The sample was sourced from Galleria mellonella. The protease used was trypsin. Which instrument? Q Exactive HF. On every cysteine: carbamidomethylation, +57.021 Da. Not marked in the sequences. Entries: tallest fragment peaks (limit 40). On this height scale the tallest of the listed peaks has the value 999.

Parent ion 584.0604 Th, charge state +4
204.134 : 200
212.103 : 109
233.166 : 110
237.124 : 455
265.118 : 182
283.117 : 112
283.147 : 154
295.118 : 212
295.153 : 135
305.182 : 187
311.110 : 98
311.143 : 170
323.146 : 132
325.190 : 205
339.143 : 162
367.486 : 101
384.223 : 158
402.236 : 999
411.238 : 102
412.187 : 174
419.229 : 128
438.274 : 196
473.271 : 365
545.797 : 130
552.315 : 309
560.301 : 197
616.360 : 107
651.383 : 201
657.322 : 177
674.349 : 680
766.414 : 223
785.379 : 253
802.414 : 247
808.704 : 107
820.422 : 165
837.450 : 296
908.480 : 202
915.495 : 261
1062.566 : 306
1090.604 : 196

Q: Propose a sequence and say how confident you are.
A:
1) NPLLNVDAAVTYFLQNSAPTGK, 99%

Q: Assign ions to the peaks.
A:
- 402.24: y4
- 674.35: y7
- 237.12: int TY-28
- 473.27: y5
- 552.32: b5
- 1062.57: y10
- 837.45: b8
- 915.50: y9
- 785.38: y8-17
- 802.41: y8
- 766.41: b7
- 325.19: b3
- 908.48: b9
- 651.38: b6
- 204.13: y2
- 560.30: y6
- 438.27: b4
- 1090.60: b11-18
- 305.18: y3
- 265.12: int TY
- 657.32: y7-17
- 412.19: int TYF
- 820.42: b8-17
- 384.22: y4-18
- 212.10: b2

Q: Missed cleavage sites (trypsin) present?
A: No missed sites.